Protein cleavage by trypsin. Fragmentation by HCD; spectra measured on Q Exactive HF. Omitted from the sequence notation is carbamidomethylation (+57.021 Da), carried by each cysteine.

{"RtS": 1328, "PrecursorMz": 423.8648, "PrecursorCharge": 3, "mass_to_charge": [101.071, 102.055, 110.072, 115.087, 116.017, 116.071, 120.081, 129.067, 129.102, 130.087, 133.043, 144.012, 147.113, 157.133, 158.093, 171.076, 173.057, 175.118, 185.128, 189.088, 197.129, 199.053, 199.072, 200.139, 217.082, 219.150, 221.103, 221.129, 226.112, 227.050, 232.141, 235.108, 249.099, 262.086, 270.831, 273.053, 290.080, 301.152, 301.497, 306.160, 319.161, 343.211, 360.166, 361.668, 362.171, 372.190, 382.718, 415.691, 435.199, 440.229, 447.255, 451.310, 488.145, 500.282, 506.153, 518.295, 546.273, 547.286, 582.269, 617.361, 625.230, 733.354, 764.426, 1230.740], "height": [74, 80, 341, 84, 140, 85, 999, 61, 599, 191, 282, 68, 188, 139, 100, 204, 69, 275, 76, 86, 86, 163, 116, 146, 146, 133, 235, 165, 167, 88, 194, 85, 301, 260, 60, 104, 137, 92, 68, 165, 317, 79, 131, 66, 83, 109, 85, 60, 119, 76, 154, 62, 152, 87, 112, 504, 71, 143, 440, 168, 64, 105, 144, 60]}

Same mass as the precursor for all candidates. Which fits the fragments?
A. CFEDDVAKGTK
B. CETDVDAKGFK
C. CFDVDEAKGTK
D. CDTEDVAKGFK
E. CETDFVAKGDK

Answer: E
A count of matched b and y ions gives 1 for A, 6 for B, 1 for C, 4 for D and 10 for E.

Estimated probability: 99%
What each peak is: 147.113 = y1; 319.161 = y3; 447.255 = y4; 518.295 = y5; 617.361 = y6; 764.426 = y7; 382.718 = y7²⁺; 440.229 = y8²⁺; 290.080 = b2; 506.153 = b4; 129.102 = y1-H2O; 130.087 = y1-NH3; 301.152 = y3-H2O; 500.282 = y5-H2O; 546.273 = y10-H2O²⁺; 488.145 = b4-H2O; 133.043 = a1; 262.086 = a2; 362.171 = int(DFV); 372.190 = int(AKGD); 102.055 = imm(E); 120.081 = imm(F)